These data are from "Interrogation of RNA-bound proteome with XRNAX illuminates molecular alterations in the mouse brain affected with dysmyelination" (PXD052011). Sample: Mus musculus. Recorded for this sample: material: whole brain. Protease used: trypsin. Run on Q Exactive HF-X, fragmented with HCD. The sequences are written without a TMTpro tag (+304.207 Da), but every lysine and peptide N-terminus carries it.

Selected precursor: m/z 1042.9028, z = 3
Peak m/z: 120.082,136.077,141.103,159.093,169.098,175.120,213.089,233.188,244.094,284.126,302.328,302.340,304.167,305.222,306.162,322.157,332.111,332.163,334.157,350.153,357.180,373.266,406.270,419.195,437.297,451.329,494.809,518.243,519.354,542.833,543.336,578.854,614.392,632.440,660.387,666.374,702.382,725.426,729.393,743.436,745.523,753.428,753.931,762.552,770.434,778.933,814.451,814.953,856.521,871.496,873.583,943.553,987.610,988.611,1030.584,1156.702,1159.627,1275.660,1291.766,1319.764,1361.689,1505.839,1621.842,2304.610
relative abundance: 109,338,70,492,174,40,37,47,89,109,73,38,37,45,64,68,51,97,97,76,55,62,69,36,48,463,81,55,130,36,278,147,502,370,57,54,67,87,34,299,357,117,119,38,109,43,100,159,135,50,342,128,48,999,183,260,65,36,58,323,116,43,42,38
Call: TLLLQDPAYWFLSDESSLEYK, probability 99%
Chemical formula: C134[13C]14H222N26[15N]4O43 | Calculated mass: 3125.6458 Da | Error: +13.0 ppm | Share of listed intensity explained: 77% | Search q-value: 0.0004 | From protein: SURP and G-patch domain-containing protein 2 (Sugp2, Q8CH09) | Position in protein: 591-611 | Measured neutral mass: 3125.687 Da | Order taken from the database: P7-A8, F11-L12, S13-D14
Fragment assignments: 120.082: imm(F), 136.077: imm(Y), 141.103: int(PA-CO), 159.093: imm(W), 169.098: int(PA), 213.089: int(DP), 244.094: int(QD), 284.126: int(DPA), 306.162: int(WF-CO), 322.157: int(YW-CO), 332.111: int(SDE), 332.163: int(PAY), 334.157: int(WF), 350.153: int(YW), 357.180: int(LQD), 406.270: b1, 451.329: y1, 518.243: int(PAYW), 519.354: b2, 614.392: y2, 632.440: b3, 725.426: y3-H2O, 743.436: y3, 745.523: b4, 856.521: y4, 873.583: b5, 943.553: y5, 988.611: b6, 1030.584: y6, 1156.702: b8, 1159.627: y7, 1291.766: a9, 1319.764: b9, 1361.689: y9, 1505.839: b10, 1621.842: y11